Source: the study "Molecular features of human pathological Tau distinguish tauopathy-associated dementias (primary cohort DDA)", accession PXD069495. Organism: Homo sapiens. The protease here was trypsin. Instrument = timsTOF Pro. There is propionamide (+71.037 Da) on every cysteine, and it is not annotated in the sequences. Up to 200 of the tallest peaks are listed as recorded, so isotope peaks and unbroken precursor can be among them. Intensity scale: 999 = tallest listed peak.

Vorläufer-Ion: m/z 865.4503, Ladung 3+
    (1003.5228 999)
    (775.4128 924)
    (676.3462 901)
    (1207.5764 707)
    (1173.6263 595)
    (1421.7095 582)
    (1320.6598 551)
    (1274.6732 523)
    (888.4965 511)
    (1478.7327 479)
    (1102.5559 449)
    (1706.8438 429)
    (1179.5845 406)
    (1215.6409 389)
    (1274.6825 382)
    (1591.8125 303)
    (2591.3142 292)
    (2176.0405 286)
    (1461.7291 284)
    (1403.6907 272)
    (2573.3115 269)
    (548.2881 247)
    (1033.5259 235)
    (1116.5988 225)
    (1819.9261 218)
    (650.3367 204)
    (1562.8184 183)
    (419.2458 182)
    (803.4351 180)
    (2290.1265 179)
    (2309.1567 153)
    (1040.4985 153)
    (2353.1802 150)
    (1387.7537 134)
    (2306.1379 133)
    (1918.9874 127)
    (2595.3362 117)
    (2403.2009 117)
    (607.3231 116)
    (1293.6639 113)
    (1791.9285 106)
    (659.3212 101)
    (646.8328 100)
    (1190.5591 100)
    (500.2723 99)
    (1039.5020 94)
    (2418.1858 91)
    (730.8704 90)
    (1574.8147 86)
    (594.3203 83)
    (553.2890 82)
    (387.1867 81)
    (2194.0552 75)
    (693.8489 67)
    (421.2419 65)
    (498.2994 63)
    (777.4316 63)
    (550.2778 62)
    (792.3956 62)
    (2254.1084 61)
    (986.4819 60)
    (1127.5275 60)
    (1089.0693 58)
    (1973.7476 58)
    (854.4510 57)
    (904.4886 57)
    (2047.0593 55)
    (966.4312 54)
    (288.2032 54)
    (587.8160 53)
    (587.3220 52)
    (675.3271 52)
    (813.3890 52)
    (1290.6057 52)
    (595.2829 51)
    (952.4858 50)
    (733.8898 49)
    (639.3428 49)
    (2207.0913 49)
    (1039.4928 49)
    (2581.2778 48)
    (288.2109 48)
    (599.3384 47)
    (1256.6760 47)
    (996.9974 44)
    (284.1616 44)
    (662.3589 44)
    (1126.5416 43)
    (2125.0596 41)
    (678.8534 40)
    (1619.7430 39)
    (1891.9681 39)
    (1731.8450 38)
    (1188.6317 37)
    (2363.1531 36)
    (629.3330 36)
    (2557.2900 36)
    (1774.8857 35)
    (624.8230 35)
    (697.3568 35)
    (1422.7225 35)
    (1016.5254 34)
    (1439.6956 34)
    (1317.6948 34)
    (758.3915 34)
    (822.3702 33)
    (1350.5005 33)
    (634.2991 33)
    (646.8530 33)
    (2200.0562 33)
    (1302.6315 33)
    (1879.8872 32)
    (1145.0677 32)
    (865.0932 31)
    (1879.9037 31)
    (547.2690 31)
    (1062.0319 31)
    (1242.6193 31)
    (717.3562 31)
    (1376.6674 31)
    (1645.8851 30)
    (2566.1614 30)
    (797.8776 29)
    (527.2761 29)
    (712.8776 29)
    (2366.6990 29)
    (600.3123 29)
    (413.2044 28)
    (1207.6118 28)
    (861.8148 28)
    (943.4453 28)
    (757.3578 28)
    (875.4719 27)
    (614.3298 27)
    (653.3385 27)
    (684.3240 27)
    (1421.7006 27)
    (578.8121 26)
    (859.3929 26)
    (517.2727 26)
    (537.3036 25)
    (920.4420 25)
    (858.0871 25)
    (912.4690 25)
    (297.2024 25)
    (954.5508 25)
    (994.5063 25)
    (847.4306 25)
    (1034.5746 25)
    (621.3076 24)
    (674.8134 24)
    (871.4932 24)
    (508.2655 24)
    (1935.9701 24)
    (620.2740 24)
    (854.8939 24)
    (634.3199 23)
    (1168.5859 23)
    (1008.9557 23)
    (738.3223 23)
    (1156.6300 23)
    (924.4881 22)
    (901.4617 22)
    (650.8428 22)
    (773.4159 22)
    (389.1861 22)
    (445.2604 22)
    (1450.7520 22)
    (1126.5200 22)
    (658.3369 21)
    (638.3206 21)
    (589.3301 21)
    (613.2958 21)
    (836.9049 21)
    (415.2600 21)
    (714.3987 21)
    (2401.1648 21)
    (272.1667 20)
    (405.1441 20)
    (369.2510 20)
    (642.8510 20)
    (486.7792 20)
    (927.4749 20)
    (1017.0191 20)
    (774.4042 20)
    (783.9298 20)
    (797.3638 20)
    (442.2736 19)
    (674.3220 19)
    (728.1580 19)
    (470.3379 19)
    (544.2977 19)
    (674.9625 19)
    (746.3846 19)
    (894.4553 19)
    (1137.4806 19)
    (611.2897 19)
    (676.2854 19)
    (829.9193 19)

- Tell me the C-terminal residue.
  Arginine (R).

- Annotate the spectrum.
  288.20 y2 +IR; 419.25 y3 +M; 548.29 y4 +E; 676.35 y5 +Q; 775.41 y6 +V; 888.50 y7 +L; 1003.52 y8 +D; 1116.60 y9 +L; 1173.63 y10 +G; 587.32 y10²⁺; 1274.67 y11 +T; 1387.75 y12 +I; 1791.93 y15 +TEC; 994.51 y17²⁺ +PV; 2125.06 y18 +H; 2254.11 y19 +E; 2353.18 y20 +V; 607.32 b5; 803.44 b7 +PV; 904.49 b8 +T; 1033.53 b9 +E; 517.27 b9²⁺; 1207.58 b10 +C; 1320.66 b11 +I; 1421.71 b12 +T; 1478.73 b13 +G; 1591.81 b14 +L; 1706.84 b15 +D; 1819.93 b16 +L; 1918.99 b17 +V; 2047.06 b18 +Q; 658.34 y5-H2O; 659.32 y5-NH3; 758.39 y6-NH3; 986.48 y8-NH3; 578.81 y10-NH3²⁺; 1256.68 y11-H2O; 629.33 y11-NH3²⁺; 1774.89 y15-NH3; 1168.59 y20-NH3²⁺; 508.27 b9-H2O²⁺; 1190.56 b10-NH3; 595.28 b10-H2O²⁺; 1302.63 b11-H2O; 1403.69 b12-H2O; 1461.73 b13-NH3; 730.87 b13-H2O²⁺; 1574.81 b14-NH3; 901.46 b16-H2O²⁺; 2290.13 b20-NH3; 1145.07 b20-H2O²⁺; 2403.20 b21-NH3; 1179.58 a10; 387.19 int(TGLD); 389.19 int(CIT); 405.14 int(TEC); 1422.72 b12 iso1

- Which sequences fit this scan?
  LQVEHPVTECITGLDLVQEMIR
Confidence: 99%

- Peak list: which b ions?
  b5, b7, b8, b9, b10, b11, b12, b13, b14, b15, b16, b17 and b18.

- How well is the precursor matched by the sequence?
  Since the calculated m/z is 865.4487, the error works out to +1.8 ppm.